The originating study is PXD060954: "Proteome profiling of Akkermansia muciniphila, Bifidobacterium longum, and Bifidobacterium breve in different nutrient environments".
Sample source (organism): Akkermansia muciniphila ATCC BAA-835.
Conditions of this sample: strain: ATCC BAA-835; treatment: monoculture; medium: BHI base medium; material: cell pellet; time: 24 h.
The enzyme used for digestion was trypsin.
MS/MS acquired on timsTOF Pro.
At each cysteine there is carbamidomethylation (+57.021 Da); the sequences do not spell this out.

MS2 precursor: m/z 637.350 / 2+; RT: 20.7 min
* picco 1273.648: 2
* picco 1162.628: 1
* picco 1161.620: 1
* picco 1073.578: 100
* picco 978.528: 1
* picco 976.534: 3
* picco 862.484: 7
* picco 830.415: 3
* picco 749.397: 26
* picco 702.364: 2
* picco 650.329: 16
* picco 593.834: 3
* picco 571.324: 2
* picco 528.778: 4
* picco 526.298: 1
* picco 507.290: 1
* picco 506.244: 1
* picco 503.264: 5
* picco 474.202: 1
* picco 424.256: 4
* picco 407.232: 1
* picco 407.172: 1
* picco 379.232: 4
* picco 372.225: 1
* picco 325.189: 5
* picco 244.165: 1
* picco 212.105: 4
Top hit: SIPNIVFMQPK, probability 99%
Modified residues: none
Chemical formula: C59H96N14O15S
Explained intensity: 90%
Bonds covered: 9 of 10
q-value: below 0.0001
Species: Akkermansia muciniphila
Measured neutral mass: 1272.685 Da
Marked peaks: 244.165 -> y2, 372.225 -> y3, 503.264 -> y4, 650.329 -> y5, 749.397 -> y6, 862.484 -> y7, 976.534 -> y8, 1073.578 -> y9, 593.834 -> y10^2, 528.778 -> y9-NH3^2, 507.290 -> b5-H2O, 325.189 -> internal IPN, 407.172 -> internal FMQ, 424.256 -> internal PNIV, 506.244 -> internal VFMQ, 571.324 -> internal PNIVF, 702.364 -> internal PNIVFM